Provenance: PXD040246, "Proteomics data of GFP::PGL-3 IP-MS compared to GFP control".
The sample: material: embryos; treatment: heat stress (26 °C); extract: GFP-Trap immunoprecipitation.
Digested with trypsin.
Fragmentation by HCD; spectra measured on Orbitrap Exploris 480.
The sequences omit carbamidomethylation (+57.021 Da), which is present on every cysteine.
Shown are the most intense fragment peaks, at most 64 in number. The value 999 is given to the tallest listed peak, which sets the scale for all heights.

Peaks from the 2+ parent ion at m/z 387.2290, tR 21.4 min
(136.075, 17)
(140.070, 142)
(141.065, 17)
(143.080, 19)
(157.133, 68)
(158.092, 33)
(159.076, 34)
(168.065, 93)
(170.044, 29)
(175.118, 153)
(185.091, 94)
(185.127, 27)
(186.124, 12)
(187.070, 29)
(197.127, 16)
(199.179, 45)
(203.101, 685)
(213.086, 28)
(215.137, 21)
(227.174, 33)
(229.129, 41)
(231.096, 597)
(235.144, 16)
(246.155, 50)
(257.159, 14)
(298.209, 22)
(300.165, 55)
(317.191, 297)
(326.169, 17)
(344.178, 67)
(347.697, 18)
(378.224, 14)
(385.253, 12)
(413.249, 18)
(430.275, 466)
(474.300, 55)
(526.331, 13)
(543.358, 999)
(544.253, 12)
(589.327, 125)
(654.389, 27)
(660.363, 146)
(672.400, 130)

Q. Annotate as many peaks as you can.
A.
* 175.118 = y1 +R
* 246.155 = y2 +A
* 317.191 = y3 +A
* 430.275 = y4 +L
* 543.358 = y5 +L
* 672.400 = y6 +E
* 231.096 = b2 +TE
* 344.178 = b3 +L
* 158.092 = y1-NH3
* 229.129 = y2-NH3
* 300.165 = y3-NH3
* 413.249 = y4-NH3
* 526.331 = y5-NH3
* 654.389 = y6-H2O
* 213.086 = b2-H2O
* 326.169 = b3-H2O
* 203.101 = a2
* 378.224 = parent-H2O^2
* 143.080 = internal AA
* 157.133 = internal LA-CO
* 185.127 = internal LA
* 199.179 = internal LL-CO
* 227.174 = internal LL
* 298.209 = internal LLA

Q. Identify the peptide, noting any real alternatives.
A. TELLAAR (prob. 90%)